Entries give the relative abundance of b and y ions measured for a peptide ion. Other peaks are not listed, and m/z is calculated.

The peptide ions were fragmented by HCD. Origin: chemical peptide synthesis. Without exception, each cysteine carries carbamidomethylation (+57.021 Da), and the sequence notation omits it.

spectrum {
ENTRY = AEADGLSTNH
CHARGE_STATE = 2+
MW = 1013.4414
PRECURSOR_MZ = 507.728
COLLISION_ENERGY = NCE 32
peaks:
MZ=156.077 int=260 label=y1
MZ=201.087 int=1000 label=b2
MZ=270.120 int=190 label=y2
MZ=272.124 int=100 label=b3
MZ=371.167 int=200 label=y3
MZ=387.151 int=50 label=b4
MZ=458.199 int=460 label=y4
MZ=571.283 int=80 label=y5
MZ=628.305 int=350 label=y6
MZ=743.332 int=350 label=y7
MZ=814.369 int=590 label=y8
}

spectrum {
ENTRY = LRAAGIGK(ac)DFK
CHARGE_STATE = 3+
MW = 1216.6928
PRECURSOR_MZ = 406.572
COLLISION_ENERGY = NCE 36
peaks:
MZ=147.113 int=190 label=y1
MZ=270.192 int=90 label=b2
MZ=290.160 int=30 label=y4^2
MZ=294.181 int=360 label=y2
MZ=341.230 int=70 label=b3
MZ=409.208 int=160 label=y3
MZ=412.267 int=70 label=b4
MZ=469.288 int=1000 label=b5
MZ=579.314 int=50 label=y4
MZ=582.372 int=40 label=b6
MZ=636.335 int=360 label=y5
}

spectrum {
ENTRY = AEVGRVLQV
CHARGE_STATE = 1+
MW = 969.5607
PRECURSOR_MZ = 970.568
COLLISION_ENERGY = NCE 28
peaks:
MZ=246.145 int=40 label=y2
MZ=300.155 int=40 label=b3
MZ=458.297 int=30 label=y4
MZ=513.278 int=220 label=b5
MZ=612.346 int=80 label=b6
MZ=671.420 int=70 label=y6
MZ=725.430 int=120 label=b7
MZ=770.488 int=1000 label=y7
MZ=853.489 int=280 label=b8
}

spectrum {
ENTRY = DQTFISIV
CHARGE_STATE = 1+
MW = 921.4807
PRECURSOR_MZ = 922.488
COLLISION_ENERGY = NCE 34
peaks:
MZ=231.170 int=77 label=y2
MZ=244.093 int=1000 label=b2
MZ=318.202 int=38 label=y3
MZ=345.140 int=942 label=b3
MZ=492.209 int=442 label=b4
MZ=605.293 int=96 label=b5
MZ=692.325 int=58 label=b6
}

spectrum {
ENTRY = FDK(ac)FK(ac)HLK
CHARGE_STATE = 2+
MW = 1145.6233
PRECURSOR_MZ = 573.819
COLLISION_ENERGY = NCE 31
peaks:
MZ=147.113 int=440 label=y1
MZ=260.197 int=410 label=y2
MZ=263.103 int=250 label=b2
MZ=397.256 int=680 label=y3
MZ=433.208 int=820 label=b3
MZ=442.771 int=1000 label=y6^2
MZ=444.224 int=130 label=b6^2
MZ=500.285 int=850 label=y7^2
MZ=567.361 int=690 label=y4
MZ=580.277 int=90 label=b4
MZ=714.430 int=1000 label=y5
MZ=750.382 int=130 label=b5
MZ=884.535 int=680 label=y6
MZ=887.441 int=250 label=b6
MZ=999.562 int=590 label=y7
MZ=1000.525 int=290 label=b7
}

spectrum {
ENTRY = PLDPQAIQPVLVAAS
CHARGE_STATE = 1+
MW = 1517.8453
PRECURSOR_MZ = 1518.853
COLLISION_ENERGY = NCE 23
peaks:
MZ=551.282 int=30 label=b5
MZ=622.320 int=70 label=b6
MZ=656.398 int=120 label=y7
MZ=735.404 int=290 label=b7
MZ=784.456 int=290 label=y8
MZ=863.462 int=1000 label=b8
MZ=897.540 int=50 label=y9
MZ=960.515 int=30 label=b9
MZ=968.578 int=30 label=y10
MZ=1059.583 int=270 label=b10
MZ=1172.667 int=300 label=b11
MZ=1193.689 int=210 label=y12
MZ=1271.736 int=740 label=b12
MZ=1308.716 int=30 label=y13
MZ=1342.773 int=350 label=b13
MZ=1413.810 int=460 label=b14
}